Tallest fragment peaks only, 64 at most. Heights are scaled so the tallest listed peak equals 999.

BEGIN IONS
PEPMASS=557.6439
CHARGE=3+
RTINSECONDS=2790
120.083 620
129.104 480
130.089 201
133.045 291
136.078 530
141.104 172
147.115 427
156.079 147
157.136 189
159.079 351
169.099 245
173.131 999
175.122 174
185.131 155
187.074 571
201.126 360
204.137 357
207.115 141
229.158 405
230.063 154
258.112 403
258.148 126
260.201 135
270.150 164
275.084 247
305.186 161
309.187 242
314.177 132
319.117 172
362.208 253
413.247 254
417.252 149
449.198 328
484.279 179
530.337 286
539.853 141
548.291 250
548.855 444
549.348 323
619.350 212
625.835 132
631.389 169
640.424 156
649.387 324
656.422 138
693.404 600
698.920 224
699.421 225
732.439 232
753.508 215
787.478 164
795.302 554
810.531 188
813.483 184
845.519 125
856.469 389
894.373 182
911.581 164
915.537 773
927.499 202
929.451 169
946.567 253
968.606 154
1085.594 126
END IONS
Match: C[Carbamidomethyl]NVTNRLPVDEIIK
Reliability: 90%
Mods: carbamidomethylation on C1
Mass error: +16.6 ppm
Intensity explained: 17%
Backbone bonds with an ion: 6 of 13
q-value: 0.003
Observed mass: 1669.910 Da
Residues the ladder does not order: C1-N2, T4-L7, P8-V9, D10-I12
Fragment annotation: 129.104 = y1-H2O, 130.089 = y1-NH3, 133.045 = a1, 147.115 = y1, 260.201 = y2, 275.084 = b2, 309.187 = y5²⁺, 649.387 = y11²⁺, 698.920 = y12²⁺, 699.421 = y12²⁺+i, 813.483 = y7
Looks chimeric with: RLGISLLGTGK (2+), giving 204.137 = y2, 305.186 = y3, 362.208 = y4, 640.424 = b6, 753.508 = b7, 810.531 = b8, 845.519 = y9, 911.581 = b9, 968.606 = b10

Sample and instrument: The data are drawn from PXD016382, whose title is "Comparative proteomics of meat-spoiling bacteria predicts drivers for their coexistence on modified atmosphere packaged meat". Sample conditions: material: bacterial cells; medium: meat simulation medium; time: exponential growth phase. Cleaved with trypsin. Fragmentation was carried out by HCD, with Q Exactive HF-X as the instrument.